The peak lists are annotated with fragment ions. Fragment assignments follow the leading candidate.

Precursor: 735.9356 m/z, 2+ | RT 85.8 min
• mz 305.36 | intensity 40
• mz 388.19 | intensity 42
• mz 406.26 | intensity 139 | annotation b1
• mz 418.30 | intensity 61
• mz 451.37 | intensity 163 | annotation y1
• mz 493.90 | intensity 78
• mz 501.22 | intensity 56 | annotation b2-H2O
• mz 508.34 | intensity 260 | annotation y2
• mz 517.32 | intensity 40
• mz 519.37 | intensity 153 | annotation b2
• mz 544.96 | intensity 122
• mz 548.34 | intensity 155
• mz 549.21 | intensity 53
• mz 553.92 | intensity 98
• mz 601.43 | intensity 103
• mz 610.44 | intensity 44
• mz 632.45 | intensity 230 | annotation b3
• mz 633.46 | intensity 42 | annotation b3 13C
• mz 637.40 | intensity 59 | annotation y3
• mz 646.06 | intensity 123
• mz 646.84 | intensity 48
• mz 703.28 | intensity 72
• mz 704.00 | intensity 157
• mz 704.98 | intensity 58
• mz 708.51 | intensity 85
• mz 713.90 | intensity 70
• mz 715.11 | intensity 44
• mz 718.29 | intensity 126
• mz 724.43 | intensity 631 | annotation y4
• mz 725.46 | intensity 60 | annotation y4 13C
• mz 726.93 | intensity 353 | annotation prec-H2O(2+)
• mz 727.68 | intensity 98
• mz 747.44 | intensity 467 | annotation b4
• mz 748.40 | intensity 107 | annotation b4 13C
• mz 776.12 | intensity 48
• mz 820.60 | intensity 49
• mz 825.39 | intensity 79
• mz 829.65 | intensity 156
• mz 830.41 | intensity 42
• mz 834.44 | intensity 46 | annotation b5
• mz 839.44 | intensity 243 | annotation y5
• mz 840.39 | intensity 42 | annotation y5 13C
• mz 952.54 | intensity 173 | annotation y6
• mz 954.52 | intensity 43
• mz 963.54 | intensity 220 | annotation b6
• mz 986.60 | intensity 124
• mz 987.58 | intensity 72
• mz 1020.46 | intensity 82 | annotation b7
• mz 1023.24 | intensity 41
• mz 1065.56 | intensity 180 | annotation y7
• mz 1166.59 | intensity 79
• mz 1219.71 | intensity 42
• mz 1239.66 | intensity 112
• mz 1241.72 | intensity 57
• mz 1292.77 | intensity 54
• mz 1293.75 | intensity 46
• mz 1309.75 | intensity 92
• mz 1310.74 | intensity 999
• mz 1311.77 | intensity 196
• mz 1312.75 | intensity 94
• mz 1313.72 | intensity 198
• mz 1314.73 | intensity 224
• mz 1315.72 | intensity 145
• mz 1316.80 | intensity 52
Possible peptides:
#1 [+304.2071]-TLLDSEGK[+304.2071]: very strong, 99%
PTMs: a TMTpro tag on the N-terminus and a TMTpro tag on K8 | Elemental formula: C52[13C]14H113N11[15N]4O21 | Source protein: DBH-like monooxygenase protein 1 (MOXD1, Q6UVY6) | Location: 29-36

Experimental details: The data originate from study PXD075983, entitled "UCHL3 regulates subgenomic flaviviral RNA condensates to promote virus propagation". This sample is of Homo sapiens origin. Recorded for this sample: strain: HEK293; material: streptavidin pulldown of cell lysate; extract: biotinylated proteins (BASU proximity labelling, streptavidin enrichment); mixed conditions: ZIKV sfRNA-BoxB or control RNA motif, Zika virus or mock infection. Digested with trypsin. Tandem mass spectra were obtained on Q Exactive HF by means of CID fragmentation. Fragment m/z values are accurate only to about 0.5.